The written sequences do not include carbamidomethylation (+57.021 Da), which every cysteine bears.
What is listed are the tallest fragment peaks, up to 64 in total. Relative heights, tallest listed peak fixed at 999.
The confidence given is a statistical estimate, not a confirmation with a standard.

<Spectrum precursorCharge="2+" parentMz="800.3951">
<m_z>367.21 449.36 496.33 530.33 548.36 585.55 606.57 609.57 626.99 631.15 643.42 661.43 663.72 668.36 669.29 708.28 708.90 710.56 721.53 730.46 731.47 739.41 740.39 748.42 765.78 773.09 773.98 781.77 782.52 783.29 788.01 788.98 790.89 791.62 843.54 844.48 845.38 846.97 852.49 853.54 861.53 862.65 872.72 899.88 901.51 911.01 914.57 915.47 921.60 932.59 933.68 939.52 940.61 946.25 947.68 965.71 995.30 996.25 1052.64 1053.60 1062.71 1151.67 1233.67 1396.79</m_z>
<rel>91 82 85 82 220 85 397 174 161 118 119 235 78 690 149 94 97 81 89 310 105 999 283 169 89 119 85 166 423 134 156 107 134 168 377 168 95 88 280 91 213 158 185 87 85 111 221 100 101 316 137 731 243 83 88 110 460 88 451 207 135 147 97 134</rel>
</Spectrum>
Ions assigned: 367.21 = y3 +YGK, 496.33 = y4 +E, 668.36 = y6 +DG, 739.41 = y7 +A, 852.49 = y8 +L, 939.52 = y9 +S, 1052.64 = y10 +I, 1151.67 = y11 +V, 449.36 = b4, 548.36 = b5 +V, 661.43 = b6 +I, 748.42 = b7 +S, 861.53 = b8 +L, 932.59 = b9 +A, 1233.67 = b12 +DGE, 1396.79 = b13 +Y, 530.33 = b5-H2O, 643.42 = b6-H2O, 730.46 = b7-H2O, 843.54 = b8-H2O, 914.57 = b9-H2O, 791.62 = parent-H2O++, 669.29 = y6 13C, 731.47 = b7-H2O 13C, 740.39 = y7 13C, 844.48 = b8-H2O 13C, 853.54 = y8 13C, 915.47 = b9-H2O 13C, 933.68 = b9 13C, 940.61 = y9 13C, 1053.60 = y10 13C
Suggested sequence: DSVFVISLADGEYGK, near certain
Mods: none
Precursor error: -4.5 ppm
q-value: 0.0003
From protein: Methanethiol oxidase (CHLRE_13g585000v5, A0A2K3D0M7)
Species: Chlamydomonas reinhardtii
Neutral mass: 1598.776 Da
Order not shown by the fragments: D1-F4, D10-G11, G14-K15

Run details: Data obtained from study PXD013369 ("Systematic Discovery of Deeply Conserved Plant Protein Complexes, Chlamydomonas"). Sample from Chlamydomonas reinhardtii. The protease here was trypsin. The fragment scans are low resolution (about ±0.5 m/z).